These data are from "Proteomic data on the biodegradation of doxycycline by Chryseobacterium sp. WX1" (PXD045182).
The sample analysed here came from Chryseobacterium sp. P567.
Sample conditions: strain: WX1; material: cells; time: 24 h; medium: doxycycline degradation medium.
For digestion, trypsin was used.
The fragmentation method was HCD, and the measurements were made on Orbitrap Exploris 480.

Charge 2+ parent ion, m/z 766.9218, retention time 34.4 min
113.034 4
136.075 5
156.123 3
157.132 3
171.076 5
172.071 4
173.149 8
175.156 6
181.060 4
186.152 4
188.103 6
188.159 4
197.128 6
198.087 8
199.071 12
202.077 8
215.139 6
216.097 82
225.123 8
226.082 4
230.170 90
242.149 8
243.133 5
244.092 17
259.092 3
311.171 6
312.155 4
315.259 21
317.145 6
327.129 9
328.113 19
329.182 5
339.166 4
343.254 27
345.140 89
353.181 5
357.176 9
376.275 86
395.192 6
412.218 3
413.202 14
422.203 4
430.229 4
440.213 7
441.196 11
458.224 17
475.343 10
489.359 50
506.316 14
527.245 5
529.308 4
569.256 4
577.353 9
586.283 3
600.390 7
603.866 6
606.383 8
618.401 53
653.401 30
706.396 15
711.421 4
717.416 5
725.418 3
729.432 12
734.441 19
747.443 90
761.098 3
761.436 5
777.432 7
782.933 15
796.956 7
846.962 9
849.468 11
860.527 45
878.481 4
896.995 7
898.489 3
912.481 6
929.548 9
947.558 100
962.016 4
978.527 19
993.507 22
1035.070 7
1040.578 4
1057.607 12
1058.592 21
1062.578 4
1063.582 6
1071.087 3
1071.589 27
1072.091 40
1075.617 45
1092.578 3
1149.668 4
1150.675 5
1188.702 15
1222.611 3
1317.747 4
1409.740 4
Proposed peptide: TNELQSLEELK[TMT6plex] (tentative, 50%); else TNEIQSLEELK[TMT6plex] (tentative, 50%)
The sequence fits with Ile and with Leu.
Fragment assignments, taking the likeliest candidate: 947.558 = y6+, 230.170 = whole tag, 747.443 = y4+, 345.140 = b3+, 376.275 = y1+, 216.097 = b2+, 618.401 = y3+, 489.359 = y2+, 860.527 = y5+, 1075.617 = y7+, 1058.592 = y7-NH3+, 328.113 = b3-NH3+, 458.224 = b4+, 244.092 = internal-NE, 1188.702 = y8+, 729.432 = y4-H2O+, 1057.607 = y7-H2O+, 199.071 = b2-NH3+, 441.196 = b4-NH3+, 929.548 = y6-H2O+, 327.129 = b3-H2O+, 357.176 = internal-NEL, 198.087 = b2-H2O+, 242.149 = internal-LQ, 225.123 = internal-EL-H2O, 440.213 = b4-H2O+, 600.390 = y3-H2O+, 317.145 = a3+, 311.171 = internal-LQS-H2O, 215.139 = internal-EL-CO, 188.103 = a2+, 243.133 = internal-EL, 329.182 = internal-LQS, 226.082 = internal-NE-H2O, 430.229 = a4+, 569.256 = b5-NH3+, 339.166 = internal-NEL-H2O, 529.308 = y7-H2O++, 1317.747 = y9+, 586.283 = b5+, 259.092 = internal-EE